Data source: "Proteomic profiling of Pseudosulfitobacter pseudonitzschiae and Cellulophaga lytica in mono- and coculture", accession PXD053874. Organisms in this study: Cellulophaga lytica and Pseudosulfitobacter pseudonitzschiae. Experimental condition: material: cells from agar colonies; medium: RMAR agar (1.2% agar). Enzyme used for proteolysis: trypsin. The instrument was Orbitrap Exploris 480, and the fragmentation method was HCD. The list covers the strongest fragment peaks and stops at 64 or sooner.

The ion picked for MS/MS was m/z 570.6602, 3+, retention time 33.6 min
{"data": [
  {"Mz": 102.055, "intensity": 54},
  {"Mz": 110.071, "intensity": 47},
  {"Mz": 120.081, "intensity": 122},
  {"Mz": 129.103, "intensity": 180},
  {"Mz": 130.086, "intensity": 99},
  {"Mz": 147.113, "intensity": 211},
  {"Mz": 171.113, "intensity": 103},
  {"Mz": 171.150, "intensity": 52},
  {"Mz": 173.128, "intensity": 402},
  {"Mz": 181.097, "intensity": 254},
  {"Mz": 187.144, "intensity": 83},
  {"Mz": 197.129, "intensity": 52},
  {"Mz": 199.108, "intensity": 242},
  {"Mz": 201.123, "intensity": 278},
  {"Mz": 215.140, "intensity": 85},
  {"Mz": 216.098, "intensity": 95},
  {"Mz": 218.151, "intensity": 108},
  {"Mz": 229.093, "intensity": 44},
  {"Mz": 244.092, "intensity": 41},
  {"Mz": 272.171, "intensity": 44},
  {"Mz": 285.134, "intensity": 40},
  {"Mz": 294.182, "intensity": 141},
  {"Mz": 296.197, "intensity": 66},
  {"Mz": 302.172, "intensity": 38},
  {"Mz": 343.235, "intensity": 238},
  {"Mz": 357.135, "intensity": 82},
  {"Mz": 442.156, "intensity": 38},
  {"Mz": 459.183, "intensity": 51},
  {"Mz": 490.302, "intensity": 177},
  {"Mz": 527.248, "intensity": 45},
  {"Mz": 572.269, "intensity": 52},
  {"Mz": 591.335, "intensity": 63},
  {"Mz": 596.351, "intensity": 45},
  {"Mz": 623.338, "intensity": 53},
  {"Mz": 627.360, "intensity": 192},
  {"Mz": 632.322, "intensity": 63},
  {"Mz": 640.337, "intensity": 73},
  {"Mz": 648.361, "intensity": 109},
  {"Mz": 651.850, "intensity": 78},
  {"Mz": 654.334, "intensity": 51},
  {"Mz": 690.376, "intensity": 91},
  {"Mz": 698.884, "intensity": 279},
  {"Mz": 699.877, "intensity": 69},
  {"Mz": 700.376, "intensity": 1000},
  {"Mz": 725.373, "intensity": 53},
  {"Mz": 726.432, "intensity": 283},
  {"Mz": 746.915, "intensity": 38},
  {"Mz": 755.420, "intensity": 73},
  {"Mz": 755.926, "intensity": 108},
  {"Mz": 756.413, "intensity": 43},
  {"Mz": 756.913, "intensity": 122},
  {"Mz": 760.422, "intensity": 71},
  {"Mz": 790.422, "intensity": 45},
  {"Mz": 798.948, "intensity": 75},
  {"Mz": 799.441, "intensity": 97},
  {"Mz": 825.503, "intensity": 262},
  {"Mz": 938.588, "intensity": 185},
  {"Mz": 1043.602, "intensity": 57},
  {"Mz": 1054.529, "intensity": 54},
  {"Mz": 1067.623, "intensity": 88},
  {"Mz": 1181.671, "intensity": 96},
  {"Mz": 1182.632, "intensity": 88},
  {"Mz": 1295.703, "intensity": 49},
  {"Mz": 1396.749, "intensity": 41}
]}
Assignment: LSITNNELVVHFPVK
Confidence in the match: high
Molecular formula: C79H128N20O22
Monoisotopic mass: 1708.9512 Da
Precursor mass error: +4.4 ppm
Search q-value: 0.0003
Precursor neutral mass: 1708.959 Da
Peptide ends: one end was not made by the enzyme
Stretches of unproven order: P13-V14
Marked peaks: y1+ = 147.113, y3+ = 343.235, y4+ = 490.302, y5+ = 627.360, y6+ = 726.432, y7+ = 825.503, y8+ = 938.588, y9+ = 1067.623, y10+ = 1181.671, y10++ = 591.335, y11+ = 1295.703, y11++ = 648.361, y12+ = 1396.749, y12++ = 698.884, y13++ = 755.420, y14++ = 798.948, b2+ = 201.123, y1-H2O+ = 129.103, y1-NH3+ = 130.086, y12-NH3++ = 690.376, y13-NH3++ = 746.915, y14-NH3++ = 790.422, b3-H2O+ = 296.197, a2+ = 173.128, internal-IT-CO = 187.144, internal-PV = 197.129, internal-IT = 215.140, internal-TN = 216.098, internal-NN = 229.093, internal-NE = 244.092, internal-HF = 285.134, internal-SIT = 302.172, internal-TNNE = 459.183, immonium E = 102.055, immonium H = 110.071, immonium F = 120.081, y13++ 13C = 755.926